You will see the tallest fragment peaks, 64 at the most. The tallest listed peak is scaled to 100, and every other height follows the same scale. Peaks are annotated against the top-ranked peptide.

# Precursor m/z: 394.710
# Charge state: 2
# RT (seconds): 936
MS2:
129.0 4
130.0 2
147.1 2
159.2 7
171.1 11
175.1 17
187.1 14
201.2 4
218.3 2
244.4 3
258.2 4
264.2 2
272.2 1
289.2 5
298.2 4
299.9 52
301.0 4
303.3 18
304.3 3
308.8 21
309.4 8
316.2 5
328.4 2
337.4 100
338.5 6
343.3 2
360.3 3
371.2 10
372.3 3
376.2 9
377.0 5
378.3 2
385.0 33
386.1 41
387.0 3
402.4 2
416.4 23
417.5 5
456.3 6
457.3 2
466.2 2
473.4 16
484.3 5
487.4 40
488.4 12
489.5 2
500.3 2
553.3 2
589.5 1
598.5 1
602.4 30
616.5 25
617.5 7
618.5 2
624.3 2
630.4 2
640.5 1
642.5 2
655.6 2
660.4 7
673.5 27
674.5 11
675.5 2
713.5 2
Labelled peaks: 159.2 [a2+]; 187.1 [b2+]; 201.2 [y2-NH3+]; 289.2 [y3+]; 298.2 [b3-H2O+]; 316.2 [b3+]; 337.4 [y7++]; 386.1 [prec-H2O++]; 456.3 [y5-NH3+]; 457.3 [y5-NH3+ M+1]; 473.4 [y5+]; 602.4 [y6+]; 624.3 [b7-H2O+]; 642.5 [b7+]; 673.5 [y7+]; 674.5 [y7+ M+1]
Proposed peptide: DAEALAAK (0.99)
Chemical formula: C33H57N9O13; Theoretical neutral mass: 787.4076 Da; Explained intensity: 42%; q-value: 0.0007; From protein: Large ribosomal subunit protein bL9 (rplI, Q8A5S7); Location: 64-71; Taxon: Bacteroides thetaiotaomicron; Neutral mass: 787.405 Da; Residues whose order the peaks leave open: A4-L5

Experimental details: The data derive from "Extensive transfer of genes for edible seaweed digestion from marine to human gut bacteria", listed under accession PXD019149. Taxonomy: Bacteroides thetaiotaomicron. Cells harvested in mid-exponential phase; soluble proteome by sonication, then SDS-PAGE with 10 gel slices and trypsin digestion; nano-UPLC C18 reversed-phase on LTQ-Orbitrap. The sample: strain: 3731. Proteins were proteolysed with trypsin. Instrument: LTQ Orbitrap Classic, CID. Fragment masses are of low resolution, good to about 0.5 m/z.